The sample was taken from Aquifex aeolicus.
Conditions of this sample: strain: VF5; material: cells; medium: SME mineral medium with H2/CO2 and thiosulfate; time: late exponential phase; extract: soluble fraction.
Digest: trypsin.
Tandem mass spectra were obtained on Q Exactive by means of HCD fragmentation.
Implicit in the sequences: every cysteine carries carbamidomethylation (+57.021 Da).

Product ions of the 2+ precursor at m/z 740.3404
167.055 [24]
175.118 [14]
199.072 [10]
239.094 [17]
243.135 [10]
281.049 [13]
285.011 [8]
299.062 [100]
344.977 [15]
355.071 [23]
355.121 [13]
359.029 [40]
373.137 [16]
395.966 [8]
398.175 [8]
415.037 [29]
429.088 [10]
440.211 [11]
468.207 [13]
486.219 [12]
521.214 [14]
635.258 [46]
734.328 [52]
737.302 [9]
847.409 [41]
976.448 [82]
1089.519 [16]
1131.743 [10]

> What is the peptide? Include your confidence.
1) ESSSIELVNACDR (prob. 0.99)

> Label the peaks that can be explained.
175.12 → y1
521.21 → y4
635.26 → y5
734.33 → y6
847.41 → y7
976.45 → y8
1089.52 → y9
199.07 → b2-18
373.14 → b4-18
486.22 → b5-18
243.14 → internal IE

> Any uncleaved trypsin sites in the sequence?
No site was missed.